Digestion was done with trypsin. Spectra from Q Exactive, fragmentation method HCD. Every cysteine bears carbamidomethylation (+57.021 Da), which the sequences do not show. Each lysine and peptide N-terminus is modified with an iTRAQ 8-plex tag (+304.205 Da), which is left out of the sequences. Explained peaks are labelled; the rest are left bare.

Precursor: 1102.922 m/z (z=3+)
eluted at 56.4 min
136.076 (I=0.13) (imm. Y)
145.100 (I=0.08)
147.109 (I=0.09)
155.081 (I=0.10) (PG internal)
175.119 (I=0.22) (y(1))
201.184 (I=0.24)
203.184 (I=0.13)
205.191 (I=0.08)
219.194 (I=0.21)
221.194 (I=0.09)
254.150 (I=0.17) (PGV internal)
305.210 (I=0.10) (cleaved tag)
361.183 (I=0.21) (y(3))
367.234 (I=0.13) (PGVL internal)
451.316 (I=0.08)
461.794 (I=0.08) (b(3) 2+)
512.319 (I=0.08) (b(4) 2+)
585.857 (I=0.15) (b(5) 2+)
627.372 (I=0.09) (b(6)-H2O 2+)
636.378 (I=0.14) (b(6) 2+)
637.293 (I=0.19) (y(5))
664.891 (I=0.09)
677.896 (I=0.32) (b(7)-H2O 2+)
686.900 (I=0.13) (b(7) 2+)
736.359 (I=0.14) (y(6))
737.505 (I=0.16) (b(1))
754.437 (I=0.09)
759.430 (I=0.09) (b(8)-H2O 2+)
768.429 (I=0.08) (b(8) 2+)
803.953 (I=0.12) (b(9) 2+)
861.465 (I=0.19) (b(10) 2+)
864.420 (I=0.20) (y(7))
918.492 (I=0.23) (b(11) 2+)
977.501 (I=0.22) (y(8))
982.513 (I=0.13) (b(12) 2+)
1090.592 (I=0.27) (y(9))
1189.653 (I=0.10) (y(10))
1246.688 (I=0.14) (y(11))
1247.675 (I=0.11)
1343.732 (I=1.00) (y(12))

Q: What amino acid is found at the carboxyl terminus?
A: Arginine, i.e. R.

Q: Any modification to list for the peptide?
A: No modifications to list.

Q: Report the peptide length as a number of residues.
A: The peptide has 24 residues.

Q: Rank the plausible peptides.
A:
#1 KGQTFTTYADNQPGVLIQVFEGER, probability 99%

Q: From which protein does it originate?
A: Heat shock protein 70 (PCOR1329_LOCUS9040, A0ABN9Q5M9, Prorocentrum cordatum), residues 304 to 327 (other genes whose proteins hold it: 12).